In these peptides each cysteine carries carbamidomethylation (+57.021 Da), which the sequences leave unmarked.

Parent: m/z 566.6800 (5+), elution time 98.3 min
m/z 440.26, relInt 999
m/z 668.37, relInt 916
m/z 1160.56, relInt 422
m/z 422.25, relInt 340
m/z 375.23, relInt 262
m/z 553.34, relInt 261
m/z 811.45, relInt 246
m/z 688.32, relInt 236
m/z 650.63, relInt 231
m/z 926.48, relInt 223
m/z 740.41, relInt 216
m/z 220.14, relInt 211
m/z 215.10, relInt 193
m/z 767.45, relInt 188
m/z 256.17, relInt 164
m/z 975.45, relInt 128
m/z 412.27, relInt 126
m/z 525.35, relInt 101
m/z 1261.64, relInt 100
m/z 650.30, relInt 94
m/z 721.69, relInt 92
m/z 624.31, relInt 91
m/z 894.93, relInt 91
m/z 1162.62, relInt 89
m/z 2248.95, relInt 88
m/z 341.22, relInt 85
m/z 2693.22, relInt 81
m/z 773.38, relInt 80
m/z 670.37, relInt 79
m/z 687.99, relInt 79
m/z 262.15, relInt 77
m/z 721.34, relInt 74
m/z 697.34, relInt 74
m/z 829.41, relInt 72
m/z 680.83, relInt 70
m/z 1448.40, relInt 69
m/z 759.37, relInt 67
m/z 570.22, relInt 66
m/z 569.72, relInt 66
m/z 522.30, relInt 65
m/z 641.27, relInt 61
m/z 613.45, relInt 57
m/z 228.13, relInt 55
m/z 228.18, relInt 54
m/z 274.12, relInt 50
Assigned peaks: y2 +SR (262.15) | y3 +L (375.23) | y4 +F (522.30) | y6 +AF (740.41) | y7 +A (811.45) | y8 +D (926.48) | y11 +TPH (1261.64) | y13++ +FH (773.38) | y16++ +CN[Deamidated]E (975.45) | y16+++ (650.63) | y17+++ +L (688.32) | y18+++ +V (721.34) | b2 +RV (256.17) | b4 +PS (440.26) | b5 +I (553.34) | b6 +D (668.37) | b7 +V (767.45) | b18+++ (697.34) | b4-H2O (422.25) | a2 (228.18) | a4 (412.27) | int DV (215.10) | int LC (274.12)
ID: RVPSIDVLCN[Deamidated]EFHTPHDAAFFLSR (85%); RVPSIDVLCNEFHTPHDAAFFLSR via the M+1 peak (15%)
The extra dalton could be deamidation or an isotope peak.
Elemental formula: C127H189N35O37S; Calculated mass: 2828.3704 Da; Precursor error: -2.4 ppm; Explained intensity: 71%; Cleavages seen: 14 of 23; Organism: Homo sapiens

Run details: This sample is of Homo sapiens origin. Sample conditions: material: cultured cells; fraction: HILIC fraction 13. Protease: trypsin. Precursor fragmentation: HCD.